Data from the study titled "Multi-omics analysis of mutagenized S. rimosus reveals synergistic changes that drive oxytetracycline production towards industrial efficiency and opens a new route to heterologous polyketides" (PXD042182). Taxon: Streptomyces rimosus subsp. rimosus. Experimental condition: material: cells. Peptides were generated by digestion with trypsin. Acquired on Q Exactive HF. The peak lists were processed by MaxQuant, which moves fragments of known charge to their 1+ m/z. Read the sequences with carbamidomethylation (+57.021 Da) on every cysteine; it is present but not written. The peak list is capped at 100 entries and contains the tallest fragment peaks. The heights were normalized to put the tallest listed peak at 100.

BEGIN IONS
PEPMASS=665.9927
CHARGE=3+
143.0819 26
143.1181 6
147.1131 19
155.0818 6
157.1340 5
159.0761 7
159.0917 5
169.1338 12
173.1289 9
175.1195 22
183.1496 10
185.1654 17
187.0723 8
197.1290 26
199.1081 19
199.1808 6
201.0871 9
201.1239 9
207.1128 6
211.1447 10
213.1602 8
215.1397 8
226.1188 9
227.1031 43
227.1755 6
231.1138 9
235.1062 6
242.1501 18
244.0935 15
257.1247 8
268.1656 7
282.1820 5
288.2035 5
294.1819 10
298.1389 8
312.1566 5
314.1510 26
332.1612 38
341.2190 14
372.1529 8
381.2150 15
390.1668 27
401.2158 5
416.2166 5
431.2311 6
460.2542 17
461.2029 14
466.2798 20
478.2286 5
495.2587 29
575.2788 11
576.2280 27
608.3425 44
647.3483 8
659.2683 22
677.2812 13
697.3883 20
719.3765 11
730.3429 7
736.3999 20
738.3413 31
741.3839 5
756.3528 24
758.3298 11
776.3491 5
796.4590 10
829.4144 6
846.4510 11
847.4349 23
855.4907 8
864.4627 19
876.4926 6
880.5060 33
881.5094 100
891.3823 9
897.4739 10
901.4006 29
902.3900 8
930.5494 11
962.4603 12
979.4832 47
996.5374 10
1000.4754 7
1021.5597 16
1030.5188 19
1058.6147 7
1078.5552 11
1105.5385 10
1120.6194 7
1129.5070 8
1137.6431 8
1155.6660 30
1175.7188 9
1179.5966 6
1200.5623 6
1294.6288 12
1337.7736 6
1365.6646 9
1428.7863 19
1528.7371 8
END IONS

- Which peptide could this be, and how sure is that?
  AAVPEYADTVDQQLNSFK, 99%

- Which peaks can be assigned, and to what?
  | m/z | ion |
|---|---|
| 143.08 | b2 |
| 147.11 | y1 |
| 242.15 | b3 |
| 268.17 | int(AVP) |
| 294.18 | y2 |
| 372.15 | int(DQQ) |
| 381.22 | y3 |
| 390.17 | int(PEY) |
| 461.20 | int(PEYA) |
| 478.23 | y4-NH3 |
| 495.26 | y4 |
| 576.23 | int(PEYAD) |
| 608.34 | y5 |
| 677.28 | int(PEYADT) |
| 719.38 | y6-NH3 |
| 736.40 | y6 |
| 756.35 | y13-NH3++ |
| 846.45 | y7-H2O |
| 847.43 | y7-NH3 |
| 864.46 | y7 |
| 962.46 | y8-NH3 |
| 979.48 | y8 |
| 1078.56 | y9 |
| 1179.60 | y10 |
| 1294.63 | y11 |
| 1365.66 | y12 |
| 1528.74 | y13 |

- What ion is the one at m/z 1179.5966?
  m/z 1179.5966 is identified as y10, representing the last 10 residues (TVDQQLNSFK), charge 1+.

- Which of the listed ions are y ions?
  y1, y2, y3, y4, y5, y6, y7, y8, y9, y10, y11, y12 and y13.